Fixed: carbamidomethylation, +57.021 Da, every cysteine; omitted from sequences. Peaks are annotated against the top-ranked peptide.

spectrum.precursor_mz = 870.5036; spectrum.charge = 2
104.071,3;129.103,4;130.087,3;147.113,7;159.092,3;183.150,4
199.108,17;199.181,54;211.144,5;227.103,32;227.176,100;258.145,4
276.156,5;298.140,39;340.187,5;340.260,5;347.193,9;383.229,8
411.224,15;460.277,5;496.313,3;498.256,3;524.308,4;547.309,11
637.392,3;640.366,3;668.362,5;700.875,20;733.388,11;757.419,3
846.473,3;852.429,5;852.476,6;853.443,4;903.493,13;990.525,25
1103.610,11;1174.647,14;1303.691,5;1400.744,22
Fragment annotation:
129.103 y1-18
130.087 y1-17
147.113 y1
159.092 W immonium
183.150 int(LP-28)
199.108 int(PE-28)
199.181 a2
211.144 int(LP)
227.103 int(PE)
227.176 b2
258.145 y2-18
276.156 y2
298.140 int(PEA)
340.187 int(LPE)
340.260 b3
347.193 y3
411.224 int(LPEA)
460.277 y4
498.256 int(PEALS)
547.309 y5
637.392 b6
700.875 y13^2+
733.388 y6
757.419 y14^2+
846.473 y7
903.493 y8
990.525 y9
1103.610 y10
1174.647 y11
1303.691 y12
1400.744 y13
Top hit: ILLPEALSGLWSLAEK
Match confidence: secure
Other contenders: none in contention
Modified residues: none
Theoretical neutral mass: 1738.9869 Da
Mass error: +3.3 ppm
Intensity explained: 92%
Backbone bonds with an ion: 14 of 15
Measured neutral mass: 1738.993 Da
Cleavage: one end was not made by the enzyme
Residues whose order the peaks leave open: none

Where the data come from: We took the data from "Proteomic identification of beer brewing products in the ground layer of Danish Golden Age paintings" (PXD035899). The sample: material: painting ground layer (canvas). The protein sample was treated with trypsin for digestion. The mass spectrometer used was Q Exactive HF, with HCD as the fragmentation method.